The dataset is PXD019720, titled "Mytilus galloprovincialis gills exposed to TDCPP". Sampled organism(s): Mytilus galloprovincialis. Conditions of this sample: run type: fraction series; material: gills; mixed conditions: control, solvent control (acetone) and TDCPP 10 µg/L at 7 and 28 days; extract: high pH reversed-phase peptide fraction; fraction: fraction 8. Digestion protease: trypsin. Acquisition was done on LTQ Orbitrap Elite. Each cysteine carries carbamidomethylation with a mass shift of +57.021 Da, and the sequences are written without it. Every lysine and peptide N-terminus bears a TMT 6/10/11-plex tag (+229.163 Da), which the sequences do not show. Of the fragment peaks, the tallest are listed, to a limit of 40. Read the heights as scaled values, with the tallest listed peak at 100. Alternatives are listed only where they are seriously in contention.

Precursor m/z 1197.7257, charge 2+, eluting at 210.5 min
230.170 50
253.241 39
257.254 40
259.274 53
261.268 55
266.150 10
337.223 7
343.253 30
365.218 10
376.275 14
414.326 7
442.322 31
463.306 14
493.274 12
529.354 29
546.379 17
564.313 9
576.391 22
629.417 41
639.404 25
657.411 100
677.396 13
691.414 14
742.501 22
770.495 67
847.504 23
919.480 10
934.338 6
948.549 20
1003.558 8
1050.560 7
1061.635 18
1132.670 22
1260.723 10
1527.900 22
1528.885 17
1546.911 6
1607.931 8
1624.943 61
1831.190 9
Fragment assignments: 376.275 -> y1 +K; 463.306 -> y2 +S; 576.391 -> y3 +L; 691.414 -> y4 +D; 847.504 -> y6 +GV; 948.549 -> y7 +T; 1061.635 -> y8 +L; 1132.670 -> y9 +A; 1260.723 -> y10 +Q; 1527.900 -> y13 +PAV; 1624.943 -> y14 +P; 343.253 -> b1 +L; 442.322 -> b2 +V; 529.354 -> b3 +S; 657.411 -> b4 +Q; 770.495 -> b5 +L; 1607.931 -> y14-NH3; 639.404 -> b4-H2O; 414.326 -> a2; 629.417 -> a4; 742.501 -> a5; 266.150 -> int PPA; 365.218 -> int PPAV; 493.274 -> int PPAVQ; 564.313 -> int PPAVQA; 230.170 -> cleaved tag
Suggested sequence: LVSQLPPAVQALTGVDLSK (99%)
PTMs: only the fixed ones | Elemental formula: C103[13C]8H190N24[15N]2O31 | Calculated mass: 2393.4299 Da | Backbone bonds with an ion: 15 of 18 | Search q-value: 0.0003 | Observed mass: 2393.437 Da | Order not shown by the fragments: P7-V9, G14-V15